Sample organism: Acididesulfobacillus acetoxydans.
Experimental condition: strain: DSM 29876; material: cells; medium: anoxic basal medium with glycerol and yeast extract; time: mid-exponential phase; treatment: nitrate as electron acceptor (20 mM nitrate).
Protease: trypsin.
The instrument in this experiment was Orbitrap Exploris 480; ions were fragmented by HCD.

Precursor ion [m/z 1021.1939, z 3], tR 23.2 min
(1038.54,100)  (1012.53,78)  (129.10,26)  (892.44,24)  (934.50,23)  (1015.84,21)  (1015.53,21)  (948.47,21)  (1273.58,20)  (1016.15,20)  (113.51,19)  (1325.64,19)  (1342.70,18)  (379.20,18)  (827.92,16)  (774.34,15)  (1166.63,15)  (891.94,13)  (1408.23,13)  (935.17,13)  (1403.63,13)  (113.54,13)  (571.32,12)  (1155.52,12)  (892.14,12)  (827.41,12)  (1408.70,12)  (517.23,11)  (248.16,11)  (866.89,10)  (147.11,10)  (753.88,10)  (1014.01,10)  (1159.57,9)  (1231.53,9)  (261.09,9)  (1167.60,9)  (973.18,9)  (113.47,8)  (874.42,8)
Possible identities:
1) MEEPMRPQGVGLKAEELKPGQTLYMTK 0.90
Elemental formula: C133H221N35O41S3 | Intensity explained: 63% | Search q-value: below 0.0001 | Protein: Endonuclease MutS2 (mutS2, A0A8S0XAJ9) | Species: Acididesulfobacillus acetoxydans | Order taken from the database: M1-E2, E3-R6, P7-V10, G11-L12, K13-E15, P19-Y24
Peak labels: y(9) 1038.54, b(18)++ 1012.53, y(1)-H2O 129.10, b(16)++ M+1 892.44, y(25)+++ 934.50, p-NH3+++ 1015.53, b(17)++ 948.47, b(12) 1325.64, y(3) 379.20, b(15)++ M+1 827.92, b(6) 774.34, y(10) 1166.63, b(16)++ 891.94, b(10) 1155.52, b(15)++ 827.41, y(2) 248.16, y(1) 147.11, b(14)-H2O++ 753.88, b(2) 261.09